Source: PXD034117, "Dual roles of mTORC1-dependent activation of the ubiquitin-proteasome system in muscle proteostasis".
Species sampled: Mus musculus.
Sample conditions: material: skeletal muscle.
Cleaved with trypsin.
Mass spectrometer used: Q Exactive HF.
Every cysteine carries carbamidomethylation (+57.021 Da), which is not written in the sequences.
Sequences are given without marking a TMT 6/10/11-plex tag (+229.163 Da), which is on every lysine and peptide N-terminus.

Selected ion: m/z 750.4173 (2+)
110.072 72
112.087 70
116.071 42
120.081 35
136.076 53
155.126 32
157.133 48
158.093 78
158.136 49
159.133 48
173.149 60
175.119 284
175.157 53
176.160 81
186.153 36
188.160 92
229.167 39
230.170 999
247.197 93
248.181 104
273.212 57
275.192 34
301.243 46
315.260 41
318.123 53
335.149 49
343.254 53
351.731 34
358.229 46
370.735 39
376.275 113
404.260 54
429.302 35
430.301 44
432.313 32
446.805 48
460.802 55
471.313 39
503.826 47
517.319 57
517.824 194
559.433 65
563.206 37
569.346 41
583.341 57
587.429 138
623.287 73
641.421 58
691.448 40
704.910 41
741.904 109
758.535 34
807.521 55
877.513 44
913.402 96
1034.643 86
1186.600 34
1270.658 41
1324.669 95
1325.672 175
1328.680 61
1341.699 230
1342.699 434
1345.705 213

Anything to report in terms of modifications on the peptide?
None to report.

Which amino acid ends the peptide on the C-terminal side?
R (arginine).

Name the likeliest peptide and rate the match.
#1 KYGLNMCR 0.99

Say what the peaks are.
* 112.09 = immonium R-NH3
* 136.08 = immonium Y
* 158.09 = y1-NH3
* 175.12 = y1
* 230.17 = whole tag
* 318.12 = y2-NH3
* 335.15 = y2
* 460.80 = b4(2+)
* 517.82 = b5(2+)
* 559.43 = a1
* 563.21 = y4-NH3
* 583.34 = b6(2+)
* 587.43 = b1
* 741.90 = precursor-NH3(2+)
* 807.52 = b3
* 913.40 = y7
* 1034.64 = b5

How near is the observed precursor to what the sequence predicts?
The mass error is +3.1 ppm, as the calculated m/z is 750.4150.

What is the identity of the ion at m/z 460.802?
m/z 460.802 is due to b4(2+), that is, the first 4 residues (KYGL), charge 2+.

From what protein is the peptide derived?
Small ribosomal subunit protein uS14 (Rps29, P62274), residues 33 to 40.

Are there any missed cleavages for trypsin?
The missed-cleavage count is 1, with no cut after K1.